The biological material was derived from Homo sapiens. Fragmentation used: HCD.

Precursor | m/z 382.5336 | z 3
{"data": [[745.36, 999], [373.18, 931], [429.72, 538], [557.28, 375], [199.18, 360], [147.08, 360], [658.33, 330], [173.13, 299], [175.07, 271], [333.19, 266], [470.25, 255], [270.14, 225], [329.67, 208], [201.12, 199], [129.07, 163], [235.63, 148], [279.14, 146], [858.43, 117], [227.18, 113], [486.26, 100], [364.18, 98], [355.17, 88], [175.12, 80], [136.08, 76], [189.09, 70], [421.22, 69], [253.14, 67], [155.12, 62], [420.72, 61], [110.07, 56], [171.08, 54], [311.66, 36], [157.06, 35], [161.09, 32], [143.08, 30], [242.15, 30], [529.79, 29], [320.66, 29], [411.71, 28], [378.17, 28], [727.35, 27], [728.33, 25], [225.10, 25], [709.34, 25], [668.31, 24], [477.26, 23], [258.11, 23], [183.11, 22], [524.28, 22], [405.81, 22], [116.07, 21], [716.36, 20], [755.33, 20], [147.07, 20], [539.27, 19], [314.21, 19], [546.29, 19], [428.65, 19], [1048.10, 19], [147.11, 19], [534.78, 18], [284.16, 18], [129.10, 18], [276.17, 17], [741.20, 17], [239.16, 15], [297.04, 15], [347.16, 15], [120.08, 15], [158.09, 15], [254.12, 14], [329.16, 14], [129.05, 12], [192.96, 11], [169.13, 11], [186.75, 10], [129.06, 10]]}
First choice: SSLLSTSHGTR (prob. 0.99)
Molecular formula: C46H80N16O18; Calculated monoisotopic mass: 1144.5836 Da; Mass error: -4.1 ppm; Matched intensity: 85%; Backbone bonds with an ion: 9 of 10; Protein: Mastermind-like protein 2 (MAML2, Q8IZL2); Location: 846-856; Neutral mass: 1144.579 Da
Assigned peaks: y1 +R = 175.12, y2 +T = 276.17, y3 +G = 333.19, y4 +H = 470.25, y4 2+ = 235.63, y5 +S = 557.28, y5 2+ = 279.14, y6 +T = 658.33, y6 2+ = 329.67, y7 +S = 745.36, y7 2+ = 373.18, y8 +L = 858.43, y8 2+ = 429.72, y9 2+ +L = 486.26, b2 +SS = 175.07, y1-NH3 = 158.09, y5-H2O = 539.27, y6-H2O 2+ = 320.66, y7-H2O = 727.35, y7-NH3 = 728.33, y7-H2O 2+ = 364.18, y8-H2O 2+ = 420.72, y9-H2O 2+ = 477.26, b2-H2O = 157.06, b3-H2O = 270.14, a2 = 147.08, int(ST-CO) = 161.09, int(ST-H2O) = 171.08, int(SL-CO) = 173.13, int(SL-H2O) = 183.11, int(ST) = 189.09, int(LL-CO) = 199.18, int(SL) = 201.12, int(SH) = 225.10, int(LL) = 227.18, int(SLL) = 314.21, Imm-H = 110.07